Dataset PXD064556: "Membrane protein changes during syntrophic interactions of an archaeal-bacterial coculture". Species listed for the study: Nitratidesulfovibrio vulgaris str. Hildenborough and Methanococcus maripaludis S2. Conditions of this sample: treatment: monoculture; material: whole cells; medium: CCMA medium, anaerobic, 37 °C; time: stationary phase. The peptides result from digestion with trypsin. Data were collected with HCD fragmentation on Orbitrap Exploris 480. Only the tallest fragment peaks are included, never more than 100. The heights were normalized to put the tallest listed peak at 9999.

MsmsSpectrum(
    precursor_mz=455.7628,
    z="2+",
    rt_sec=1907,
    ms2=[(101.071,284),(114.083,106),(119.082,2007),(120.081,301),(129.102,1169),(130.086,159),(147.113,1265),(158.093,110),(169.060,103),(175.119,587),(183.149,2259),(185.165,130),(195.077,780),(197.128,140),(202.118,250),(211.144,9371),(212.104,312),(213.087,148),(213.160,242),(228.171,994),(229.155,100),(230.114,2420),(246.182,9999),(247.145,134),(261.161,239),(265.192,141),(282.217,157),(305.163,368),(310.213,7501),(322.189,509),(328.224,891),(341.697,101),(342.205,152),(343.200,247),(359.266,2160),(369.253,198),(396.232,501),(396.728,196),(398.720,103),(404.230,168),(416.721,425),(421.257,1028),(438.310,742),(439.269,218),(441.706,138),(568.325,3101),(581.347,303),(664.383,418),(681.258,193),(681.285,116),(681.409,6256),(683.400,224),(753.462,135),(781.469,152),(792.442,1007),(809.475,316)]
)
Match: TQLFVFR (prob. 99%)
PTMs: none; Error: +4.2 ppm; Matched intensity: 29%; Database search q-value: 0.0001; From protein: Histidine--tRNA ligase (hisS, P60921); Taxon: Methanococcus maripaludis; Order not fixed by the main ion series: none
Annotated peaks:
- imm Q, 101.071
- imm F, 120.081
- y1-NH3, 158.093
- y1, 175.119
- a2, 202.118
- b2-H2O, 212.104
- b2-NH3, 213.087
- b2, 230.114
- y2-NH3, 305.163
- y2, 322.189
- b3, 343.200
- y6-NH3++, 396.728
- y3-NH3, 404.230
- y3, 421.257
- y4, 568.325
- y5-NH3, 664.383
- y5, 681.409
- y6-NH3, 792.442
- y6, 809.475